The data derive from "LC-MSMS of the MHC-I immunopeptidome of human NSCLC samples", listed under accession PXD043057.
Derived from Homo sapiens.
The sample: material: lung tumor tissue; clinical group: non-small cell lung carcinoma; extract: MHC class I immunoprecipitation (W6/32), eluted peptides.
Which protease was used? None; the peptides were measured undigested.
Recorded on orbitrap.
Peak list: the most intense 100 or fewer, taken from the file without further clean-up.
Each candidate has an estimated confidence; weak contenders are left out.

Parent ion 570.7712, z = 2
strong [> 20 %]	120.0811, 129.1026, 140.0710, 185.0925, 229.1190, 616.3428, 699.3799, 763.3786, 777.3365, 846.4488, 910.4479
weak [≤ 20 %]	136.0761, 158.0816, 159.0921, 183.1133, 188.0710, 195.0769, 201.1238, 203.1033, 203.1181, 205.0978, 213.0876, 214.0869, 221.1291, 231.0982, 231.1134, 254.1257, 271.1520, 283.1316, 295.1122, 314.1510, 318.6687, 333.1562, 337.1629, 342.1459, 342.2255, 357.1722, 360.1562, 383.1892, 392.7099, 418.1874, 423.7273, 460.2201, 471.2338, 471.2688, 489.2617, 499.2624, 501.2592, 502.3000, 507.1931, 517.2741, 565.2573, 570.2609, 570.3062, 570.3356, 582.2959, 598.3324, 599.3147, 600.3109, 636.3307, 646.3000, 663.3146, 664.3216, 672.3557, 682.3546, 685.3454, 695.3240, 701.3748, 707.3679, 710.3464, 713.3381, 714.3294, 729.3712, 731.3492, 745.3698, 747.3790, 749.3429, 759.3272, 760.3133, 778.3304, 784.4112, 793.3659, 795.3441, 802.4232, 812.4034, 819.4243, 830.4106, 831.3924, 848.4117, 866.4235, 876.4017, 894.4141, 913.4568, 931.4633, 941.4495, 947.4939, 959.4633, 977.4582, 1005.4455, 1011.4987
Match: ETFM[+15.9949]NRVEV, firm, 99%
Elemental formula: C48H77N13O17S; Monoisotopic mass: 1139.5281 Da; Mass error: -0.2 ppm; Matched intensity: 54%; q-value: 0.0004; Protein's organism: Homo sapiens; Order taken from the database: E8-V9
Interpreted peaks: 120.0811 -> F immonium, 203.1033 -> a2, 213.0876 -> b2-H2O, 229.1190 -> y2-H2O, 231.0982 -> b2, 360.1562 -> b3-H2O, 418.1874 -> int M[+15.9949]NR, 499.2624 -> int NRVE, 502.3000 -> y4, 507.1931 -> b4-H2O, 565.2573 -> int FM[+15.9949]NR, 598.3324 -> y5-H2O, 599.3147 -> y5-NH3, 616.3428 -> y5, 699.3799 -> y6-CH4SO, 731.3492 -> b6-CH4SO, 745.3698 -> y6-H2O, 763.3786 -> y6, 777.3365 -> b6-H2O, 795.3441 -> b6, 846.4488 -> y7-CH4SO, 866.4235 -> a7, 876.4017 -> b7-H2O, 894.4141 -> b7, 910.4479 -> y7, 947.4939 -> y8-CH4SO, 959.4633 -> b8-CH4SO, 1005.4455 -> b8-H2O, 1011.4987 -> y8